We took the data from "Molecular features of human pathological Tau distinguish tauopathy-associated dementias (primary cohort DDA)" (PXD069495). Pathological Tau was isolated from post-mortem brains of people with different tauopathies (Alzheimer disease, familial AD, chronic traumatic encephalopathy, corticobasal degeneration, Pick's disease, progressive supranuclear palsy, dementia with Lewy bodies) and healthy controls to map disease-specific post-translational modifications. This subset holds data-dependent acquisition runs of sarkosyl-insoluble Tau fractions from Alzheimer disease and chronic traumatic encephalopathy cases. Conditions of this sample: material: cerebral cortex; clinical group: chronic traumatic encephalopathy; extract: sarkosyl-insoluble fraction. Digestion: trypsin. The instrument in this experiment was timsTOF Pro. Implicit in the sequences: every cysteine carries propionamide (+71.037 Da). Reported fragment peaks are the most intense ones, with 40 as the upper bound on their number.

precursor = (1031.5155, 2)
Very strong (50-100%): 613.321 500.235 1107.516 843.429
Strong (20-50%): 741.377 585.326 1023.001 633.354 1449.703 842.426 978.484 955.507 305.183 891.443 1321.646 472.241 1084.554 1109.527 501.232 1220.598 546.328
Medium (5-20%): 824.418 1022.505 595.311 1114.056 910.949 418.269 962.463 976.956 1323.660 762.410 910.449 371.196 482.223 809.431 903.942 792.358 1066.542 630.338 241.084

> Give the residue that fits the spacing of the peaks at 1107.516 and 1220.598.
Between the peaks lies a gap of 113.082, matching leucine or isoleucine (L/I), for which the residue mass is 113.084.

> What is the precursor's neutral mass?
In daltons, 2061.016, from (m/z − 1.00728) × 2.

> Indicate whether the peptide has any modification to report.
No modifications to list.

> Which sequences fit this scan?
1. LEQEIQTLESEESQISAK 99%

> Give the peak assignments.
305.183 -> y3, 371.196 -> b3, 418.269 -> y4, 472.241 -> a4, 482.223 -> b4-H2O, 500.235 -> b4, 546.328 -> y5, 585.326 -> a5, 595.311 -> b5-H2O, 613.321 -> b5, 633.354 -> y6, 741.377 -> b6, 762.410 -> y7, 824.418 -> b7-H2O, 842.426 -> b7, 891.443 -> y8, 910.449 -> y16++, 910.949 -> y16++ M+1, 955.507 -> b8, 978.484 -> y9, 1022.505 -> precursor-H2O++, 1023.001 -> precursor-NH3++, 1066.542 -> b9-H2O, 1084.554 -> b9, 1107.516 -> y10, 1220.598 -> y11, 1321.646 -> y12, 1449.703 -> y13

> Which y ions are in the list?
y3, y4, y5, y6, y7, y8, y9, y10, y11, y12, y13 and y16.

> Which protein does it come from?
PALM2-AKAP2 fusion protein (PALM2AKAP2, Q9Y2D5), residues 87 to 104.

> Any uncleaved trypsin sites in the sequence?
Zero.

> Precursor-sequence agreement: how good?
The deviation from the calculated m/z of 1031.5130 is +2.5 ppm.